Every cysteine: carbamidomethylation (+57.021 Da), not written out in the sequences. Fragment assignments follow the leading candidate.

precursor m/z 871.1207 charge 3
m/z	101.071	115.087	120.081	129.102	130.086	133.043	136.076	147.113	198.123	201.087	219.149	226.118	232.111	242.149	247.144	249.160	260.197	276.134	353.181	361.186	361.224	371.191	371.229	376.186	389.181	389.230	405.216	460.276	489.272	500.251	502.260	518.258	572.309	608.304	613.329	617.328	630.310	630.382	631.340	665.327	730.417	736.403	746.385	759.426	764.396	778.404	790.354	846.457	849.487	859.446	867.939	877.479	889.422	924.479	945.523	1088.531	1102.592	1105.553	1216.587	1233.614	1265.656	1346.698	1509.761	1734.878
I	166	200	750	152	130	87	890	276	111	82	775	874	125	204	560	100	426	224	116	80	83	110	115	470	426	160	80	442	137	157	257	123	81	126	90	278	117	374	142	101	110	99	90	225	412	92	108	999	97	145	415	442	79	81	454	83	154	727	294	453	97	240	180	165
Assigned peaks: 147.11 (y1 +K), 260.20 (y2 +L), 460.28 (y4 +AE), 630.38 (y6 +GI), 759.43 (y7 +E), 846.46 (y8 +S), 945.52 (y9 +V), 1105.55 (y10 +C), 1233.61 (y11 +Q), 1346.70 (y12 +L), 1509.76 (y13 +Y), 1734.88 (y15 +PQ), 867.94 (y15++), 924.48 (y16++ +L), 247.14 (b2 +FV), 376.19 (b3 +E), 489.27 (b4 +L), 617.33 (b6 +GA), 764.40 (b7 +F), 877.48 (b8 +L), 1102.59 (b10 +PQ), 1265.66 (b11 +Y), 129.10 (y1-H2O), 130.09 (y1-NH3), 371.23 (y3-H2O), 1088.53 (y10-NH3), 1216.59 (y11-NH3), 608.30 (y11-H2O++), 746.39 (b7-H2O), 219.15 (a2), 736.40 (a7), 849.49 (a8), 198.12 (int PQ-CO), 201.09 (int AE), 226.12 (int PQ), 242.15 (int LQ), 276.13 (int GAF), 371.19 (int ELGA), 389.18 (int PQY), 790.35 (int PQYLQC), 101.07 (Q immonium), 120.08 (F immonium), 133.04 (C(cam) immonium), 136.08 (Y immonium)
Leading candidate: FVELGAFLPQYLQCVSEGIAELK
ID confidence: 99%
Modifications: only the fixed ones | Formula: C121H187N27O35S | Bonds covered: 17 of 22 | Neutral mass: 2610.340 Da | Order not fixed by the main ion series: F1-V2, G5-A6, P9-Q10, G18-I19, A20-E21

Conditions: The sample was taken from Aedes aegypti aegypti. Sample details: material: eggshell from mature ovarian follicles; extract: 6 M guanidine hydrochloride extraction, gel band; time: 4 days after blood meal. Digestion protease: trypsin. Instrument of acquisition: Q Exactive Plus.